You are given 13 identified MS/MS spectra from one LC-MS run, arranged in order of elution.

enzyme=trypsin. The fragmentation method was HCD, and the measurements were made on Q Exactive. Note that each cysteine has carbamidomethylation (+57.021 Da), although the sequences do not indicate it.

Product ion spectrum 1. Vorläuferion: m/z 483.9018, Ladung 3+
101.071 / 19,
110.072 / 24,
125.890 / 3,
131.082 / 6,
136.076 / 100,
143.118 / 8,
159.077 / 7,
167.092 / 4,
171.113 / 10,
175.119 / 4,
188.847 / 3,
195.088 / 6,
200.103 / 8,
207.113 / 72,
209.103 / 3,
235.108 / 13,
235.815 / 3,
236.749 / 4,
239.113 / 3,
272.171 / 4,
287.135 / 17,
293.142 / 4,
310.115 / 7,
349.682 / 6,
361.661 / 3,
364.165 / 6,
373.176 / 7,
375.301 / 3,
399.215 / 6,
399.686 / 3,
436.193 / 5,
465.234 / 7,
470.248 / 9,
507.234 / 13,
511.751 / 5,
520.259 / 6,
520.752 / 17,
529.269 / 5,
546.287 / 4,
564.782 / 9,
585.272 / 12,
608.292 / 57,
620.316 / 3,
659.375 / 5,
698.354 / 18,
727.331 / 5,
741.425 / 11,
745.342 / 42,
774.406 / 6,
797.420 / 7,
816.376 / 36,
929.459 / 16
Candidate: AYSAQLAHTATCR 99%
Molecular formula: C60H96N20O20S
Precursor error: +0.4 ppm
Precursor neutral mass: 1448.684 Da
Fragment ions: 101.071 (Q immonium), 110.072 (H immonium), 131.082 (int(SA-28)), 136.076 (Y immonium), 159.077 (int(SA)), 175.119 (y1), 200.103 (int(AQ)), 207.113 (a2), 209.103 (int(AH)), 235.108 (b2), 239.113 (int(HT)), 287.135 (int(SAQ)), 364.165 (y6-18(2+)), 373.176 (y6(2+)), 399.686 (y7-18(2+)), 436.193 (y3), 465.234 (y8(2+)), 507.234 (y4), 520.259 (y9-18(2+)), 520.752 (y9-17(2+)), 529.269 (y9(2+)), 564.782 (y10(2+)), 727.331 (y6-18), 745.342 (y6), 816.376 (y7), 929.459 (y8)

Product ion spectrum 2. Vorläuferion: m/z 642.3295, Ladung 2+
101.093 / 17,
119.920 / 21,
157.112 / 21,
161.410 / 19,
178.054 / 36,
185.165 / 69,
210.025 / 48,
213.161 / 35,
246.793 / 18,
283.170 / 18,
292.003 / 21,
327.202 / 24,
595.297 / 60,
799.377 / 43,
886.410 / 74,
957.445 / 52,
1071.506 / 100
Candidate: VINASGFPHGER 90%
Molecular formula: C56H86N18O17
Precursor error: +2.0 ppm
Precursor neutral mass: 1282.644 Da
Fragment ions: 185.165 (a2), 213.161 (b2), 327.202 (b3), 595.297 (y5), 799.377 (y7), 886.410 (y8), 957.445 (y9), 1071.506 (y10)

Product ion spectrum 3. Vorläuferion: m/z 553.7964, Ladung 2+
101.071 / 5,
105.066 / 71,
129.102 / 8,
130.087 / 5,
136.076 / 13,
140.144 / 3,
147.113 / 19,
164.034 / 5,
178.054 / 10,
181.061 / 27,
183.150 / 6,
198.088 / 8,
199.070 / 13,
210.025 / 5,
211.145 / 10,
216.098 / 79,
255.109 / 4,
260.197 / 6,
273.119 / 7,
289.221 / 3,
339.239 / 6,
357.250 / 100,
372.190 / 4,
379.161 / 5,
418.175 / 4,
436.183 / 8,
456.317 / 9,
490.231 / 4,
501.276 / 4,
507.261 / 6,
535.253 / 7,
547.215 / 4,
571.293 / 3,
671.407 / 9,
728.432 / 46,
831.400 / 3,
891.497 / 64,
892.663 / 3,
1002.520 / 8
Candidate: SQYGSQVPLK 99%
Molecular formula: C49H79N13O16
Precursor error: +1.3 ppm
Precursor neutral mass: 1105.578 Da
Fragment ions: 101.071 (Q immonium), 129.102 (y1-18), 130.087 (y1-17), 136.076 (Y immonium), 147.113 (y1), 183.150 (int(PL-28)), 198.088 (b2-18), 199.070 (b2-17), 211.145 (int(PL)), 216.098 (b2), 255.109 (int(GSQ-18)), 260.197 (y2), 273.119 (int(GSQ)), 339.239 (y3-18), 357.250 (y3), 372.190 (int(GSQV)), 379.161 (b3), 418.175 (b4-18), 436.183 (b4), 456.317 (y4), 501.276 (y9-18(2+)), 671.407 (y6), 728.432 (y7), 891.497 (y8), 1002.520 (y9-17)

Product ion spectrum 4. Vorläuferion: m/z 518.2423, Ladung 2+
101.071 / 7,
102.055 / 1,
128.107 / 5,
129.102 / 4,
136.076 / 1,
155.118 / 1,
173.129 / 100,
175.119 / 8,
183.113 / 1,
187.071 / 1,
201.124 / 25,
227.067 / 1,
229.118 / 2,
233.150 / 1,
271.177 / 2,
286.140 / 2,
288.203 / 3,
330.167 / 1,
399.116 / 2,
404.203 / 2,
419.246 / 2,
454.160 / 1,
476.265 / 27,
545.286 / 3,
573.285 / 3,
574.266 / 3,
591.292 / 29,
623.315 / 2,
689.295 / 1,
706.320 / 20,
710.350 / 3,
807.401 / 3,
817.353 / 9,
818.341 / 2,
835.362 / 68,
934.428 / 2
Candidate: TVEDDDTLK 90%
Molecular formula: C42H70N10O20
Precursor error: -6.5 ppm
Precursor neutral mass: 1034.470 Da
Fragment ions: 102.055 (E immonium), 129.102 (y1-18), 173.129 (a2), 183.113 (b2-18), 201.124 (b2), 229.118 (int(VE)), 330.167 (b3), 476.265 (y4), 573.285 (y5-18), 574.266 (y5-17), 591.292 (y5), 689.295 (y6-17), 706.320 (y6), 817.353 (y7-18), 818.341 (y7-17), 835.362 (y7), 934.428 (y8)

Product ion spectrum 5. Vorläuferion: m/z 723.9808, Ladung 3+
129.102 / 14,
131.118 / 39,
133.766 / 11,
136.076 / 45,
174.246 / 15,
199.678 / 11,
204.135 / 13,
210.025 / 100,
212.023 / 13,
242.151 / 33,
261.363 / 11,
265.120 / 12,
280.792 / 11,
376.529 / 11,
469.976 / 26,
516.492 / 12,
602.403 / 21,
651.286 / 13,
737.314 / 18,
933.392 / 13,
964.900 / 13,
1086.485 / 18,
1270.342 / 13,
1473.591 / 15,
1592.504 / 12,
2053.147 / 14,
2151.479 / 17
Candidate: IQEYYGDSQSFKDM[Oxidation]EEGK 90%
Molecular formula: C93H136N22O36S
Precursor error: -0.1 ppm
Precursor neutral mass: 2168.921 Da
Fragment ions: 129.102 (y1-18), 136.076 (Y immonium), 204.135 (y2), 242.151 (b2), 651.286 (y11(2+)), 737.314 (y13(2+)), 964.900 (y16(2+)), 1086.485 (y9)

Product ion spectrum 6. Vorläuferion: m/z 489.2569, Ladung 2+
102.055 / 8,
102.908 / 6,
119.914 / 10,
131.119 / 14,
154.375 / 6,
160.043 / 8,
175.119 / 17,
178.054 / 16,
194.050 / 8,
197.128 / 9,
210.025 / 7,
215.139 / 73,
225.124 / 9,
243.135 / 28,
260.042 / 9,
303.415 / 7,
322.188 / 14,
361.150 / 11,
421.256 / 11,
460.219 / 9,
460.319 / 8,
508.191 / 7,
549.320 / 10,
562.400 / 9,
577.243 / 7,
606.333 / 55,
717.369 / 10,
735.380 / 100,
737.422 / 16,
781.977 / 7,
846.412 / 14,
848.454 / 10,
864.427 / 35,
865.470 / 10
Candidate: LEEGGAVFR 99%
Molecular formula: C43H68N12O14
Precursor error: +1.5 ppm
Precursor neutral mass: 976.499 Da
Fragment ions: 102.055 (E immonium), 175.119 (y1), 215.139 (a2), 225.124 (b2-18), 243.135 (b2), 322.188 (y2), 421.256 (y3), 549.320 (y5), 606.333 (y6), 717.369 (y7-18), 735.380 (y7), 846.412 (y8-18), 864.427 (y8)

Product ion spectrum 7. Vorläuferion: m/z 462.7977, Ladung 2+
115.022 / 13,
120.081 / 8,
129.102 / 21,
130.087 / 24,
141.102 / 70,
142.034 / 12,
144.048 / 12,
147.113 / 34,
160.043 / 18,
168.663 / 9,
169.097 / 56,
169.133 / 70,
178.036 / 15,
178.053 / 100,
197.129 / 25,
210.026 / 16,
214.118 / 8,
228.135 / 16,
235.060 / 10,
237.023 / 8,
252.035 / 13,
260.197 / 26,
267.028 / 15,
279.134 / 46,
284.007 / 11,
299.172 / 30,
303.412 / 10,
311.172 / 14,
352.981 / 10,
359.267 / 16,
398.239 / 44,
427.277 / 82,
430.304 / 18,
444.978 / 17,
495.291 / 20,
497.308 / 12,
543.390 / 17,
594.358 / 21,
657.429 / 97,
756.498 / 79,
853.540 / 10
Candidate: APVNIAVIK 99%
Molecular formula: C43H77N11O11
Precursor error: +0.5 ppm
Precursor neutral mass: 923.581 Da
Fragment ions: 129.102 (y1-18), 130.087 (y1-17), 141.102 (a2), 147.113 (y1), 169.097 (b2), 169.133 (int(PV-28)), 197.129 (int(PV)), 214.118 (int(VN)), 228.135 (int(NI)), 260.197 (y2), 299.172 (int(NIA)), 311.172 (int(PVN)), 359.267 (y3), 398.239 (int(VNIA)), 427.277 (y8(2+)), 430.304 (y4), 495.291 (b5), 543.390 (y5), 594.358 (int(PVNIAV)), 657.429 (y6), 756.498 (y7), 853.540 (y8)

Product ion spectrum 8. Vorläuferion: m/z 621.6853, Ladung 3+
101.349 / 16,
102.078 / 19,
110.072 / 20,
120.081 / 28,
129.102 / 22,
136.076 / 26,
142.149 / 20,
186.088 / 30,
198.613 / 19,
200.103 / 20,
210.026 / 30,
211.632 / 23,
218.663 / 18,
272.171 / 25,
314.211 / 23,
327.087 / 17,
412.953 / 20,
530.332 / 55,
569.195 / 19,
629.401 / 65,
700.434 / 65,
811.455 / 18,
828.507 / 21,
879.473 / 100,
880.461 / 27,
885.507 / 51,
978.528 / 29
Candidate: SLLVHSAGGGVGQAVAQLAK 90%
Molecular formula: C81H139N25O25
Precursor error: -1.8 ppm
Precursor neutral mass: 1862.034 Da
Fragment ions: 110.072 (H immonium), 129.102 (y1-18), 186.088 (int(GQ)), 200.103 (int(QA)), 314.211 (b3), 530.332 (y5), 629.401 (y6), 700.434 (y7), 811.455 (y8-17), 828.507 (y8), 879.473 (b10), 885.507 (y9), 978.528 (b11)

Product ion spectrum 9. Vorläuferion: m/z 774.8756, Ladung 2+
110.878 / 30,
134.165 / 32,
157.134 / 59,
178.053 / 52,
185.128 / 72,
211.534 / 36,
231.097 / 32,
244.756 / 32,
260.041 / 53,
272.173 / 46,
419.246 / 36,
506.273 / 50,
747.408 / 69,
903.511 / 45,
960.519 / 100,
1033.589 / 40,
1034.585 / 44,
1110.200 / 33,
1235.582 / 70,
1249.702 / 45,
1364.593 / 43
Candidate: IAEDCGGVQISFPR 99%
Molecular formula: C66H105N19O22S
Precursor error: -2.3 ppm
Precursor neutral mass: 1547.737 Da
Fragment ions: 157.134 (a2), 185.128 (b2), 272.173 (y2), 419.246 (y3), 506.273 (y4), 747.408 (y6), 903.511 (y8), 960.519 (y9), 1235.582 (y11)

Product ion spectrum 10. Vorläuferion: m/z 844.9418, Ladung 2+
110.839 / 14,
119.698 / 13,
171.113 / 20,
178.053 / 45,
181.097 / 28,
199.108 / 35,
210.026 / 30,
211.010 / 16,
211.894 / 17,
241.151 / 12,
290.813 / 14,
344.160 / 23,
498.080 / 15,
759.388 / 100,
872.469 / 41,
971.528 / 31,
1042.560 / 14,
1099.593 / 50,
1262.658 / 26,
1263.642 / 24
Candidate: IDPTYGAVLPEESVAK 90%
Molecular formula: C76H121N17O26
Precursor error: +1.3 ppm
Precursor neutral mass: 1687.869 Da
Fragment ions: 171.113 (int(AV)), 181.097 (int(PT-18)), 199.108 (int(PT)), 759.388 (y7), 872.469 (y8), 971.528 (y9), 1042.560 (y10), 1099.593 (y11), 1262.658 (y12)

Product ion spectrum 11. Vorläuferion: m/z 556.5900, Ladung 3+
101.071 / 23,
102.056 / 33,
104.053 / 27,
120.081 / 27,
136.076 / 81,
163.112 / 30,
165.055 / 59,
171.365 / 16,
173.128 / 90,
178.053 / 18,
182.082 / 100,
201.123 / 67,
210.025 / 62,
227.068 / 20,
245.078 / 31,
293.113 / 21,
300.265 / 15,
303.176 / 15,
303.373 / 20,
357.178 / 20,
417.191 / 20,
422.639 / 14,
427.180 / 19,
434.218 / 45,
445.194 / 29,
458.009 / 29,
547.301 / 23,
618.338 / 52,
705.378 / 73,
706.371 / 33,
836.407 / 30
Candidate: LDGMTADQMSALMQR 90%
Molecular formula: C66H114N20O24S3
Precursor error: +0.3 ppm
Precursor neutral mass: 1666.748 Da
Fragment ions: 101.071 (Q immonium), 104.053 (M immonium), 201.123 (a2), 303.176 (y2), 417.191 (y3-17), 434.218 (y3), 547.301 (y4), 618.338 (y5), 705.378 (y6), 836.407 (y7)

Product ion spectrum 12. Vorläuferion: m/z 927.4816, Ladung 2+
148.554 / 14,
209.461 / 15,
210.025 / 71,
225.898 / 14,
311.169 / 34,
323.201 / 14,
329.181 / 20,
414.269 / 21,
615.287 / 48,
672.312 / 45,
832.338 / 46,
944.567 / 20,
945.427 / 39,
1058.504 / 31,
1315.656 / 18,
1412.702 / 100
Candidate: LGLSAPSGILLCGPPGCGK 90%
Molecular formula: C80H136N22O24S2
Precursor error: -2.8 ppm
Precursor neutral mass: 1852.949 Da
Fragment ions: 329.181 (int(GLSA)), 615.287 (y6), 672.312 (y7), 832.338 (y8), 945.427 (y9), 1058.504 (y10), 1315.656 (y13), 1412.702 (y14)

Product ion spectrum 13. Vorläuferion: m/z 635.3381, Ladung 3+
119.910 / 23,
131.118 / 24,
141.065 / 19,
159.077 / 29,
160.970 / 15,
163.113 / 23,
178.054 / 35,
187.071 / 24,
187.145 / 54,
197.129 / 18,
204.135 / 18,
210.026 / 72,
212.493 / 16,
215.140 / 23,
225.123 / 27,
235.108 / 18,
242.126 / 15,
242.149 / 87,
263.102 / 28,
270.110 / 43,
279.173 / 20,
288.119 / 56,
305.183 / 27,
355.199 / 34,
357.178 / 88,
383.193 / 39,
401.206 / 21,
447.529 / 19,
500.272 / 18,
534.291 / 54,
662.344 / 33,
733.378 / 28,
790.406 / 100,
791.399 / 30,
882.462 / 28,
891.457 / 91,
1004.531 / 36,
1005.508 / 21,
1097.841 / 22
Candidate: ADTIVDIATLTGAQGTATGK 99%
Molecular formula: C80H138N22O31
Precursor error: +1.4 ppm
Precursor neutral mass: 1902.992 Da
Fragment ions: 159.077 (a2), 187.071 (b2), 187.145 (int(TI-28)), 197.129 (int(TI-18)), 204.135 (y2), 215.140 (int(TI)), 270.110 (b3-18), 288.119 (b3), 305.183 (y3), 383.193 (b4-18), 401.206 (b4), 500.272 (b5), 534.291 (y6), 662.344 (y7), 733.378 (y8), 790.406 (y9), 882.462 (b9-18), 891.457 (y10), 1004.531 (y11)